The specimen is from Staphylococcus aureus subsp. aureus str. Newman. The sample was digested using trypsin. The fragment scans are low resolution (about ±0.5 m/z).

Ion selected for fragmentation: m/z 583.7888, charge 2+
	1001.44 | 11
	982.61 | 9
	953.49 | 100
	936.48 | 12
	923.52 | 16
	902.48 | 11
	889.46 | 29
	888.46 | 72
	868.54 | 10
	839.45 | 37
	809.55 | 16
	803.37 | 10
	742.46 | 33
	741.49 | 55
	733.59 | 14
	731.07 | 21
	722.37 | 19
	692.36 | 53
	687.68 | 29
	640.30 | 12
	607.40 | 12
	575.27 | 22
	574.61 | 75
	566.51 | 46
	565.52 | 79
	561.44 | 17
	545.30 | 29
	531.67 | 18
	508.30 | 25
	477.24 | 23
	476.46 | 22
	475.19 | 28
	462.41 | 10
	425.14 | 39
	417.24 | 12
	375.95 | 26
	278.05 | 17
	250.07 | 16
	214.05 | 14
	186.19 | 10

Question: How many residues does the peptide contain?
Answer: 9 residues.

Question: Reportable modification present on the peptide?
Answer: No, there is none to report.

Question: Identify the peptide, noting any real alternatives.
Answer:
  NVNFFQQNR	99%

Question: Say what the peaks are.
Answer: a2+ (186.19); b2+ (214.05); y3+ (417.24); b4+ (475.19); y7++ (477.24); y4+ (545.30); p-H2O++ (574.61); y5+ (692.36); a6+ (722.37); y6+ (839.45); y7-NH3+ (936.48); y7+ (953.49)

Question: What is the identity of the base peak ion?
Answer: For m/z 953.49, the assignment is y7+: the last 7 residues (NFFQQNR), charge 1+.

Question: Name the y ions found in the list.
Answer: y3, y4, y5, y6 and y7.

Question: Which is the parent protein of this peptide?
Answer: Uncharacterized protein (NWMN_0024, A0A0H3K660), residues 143 to 151.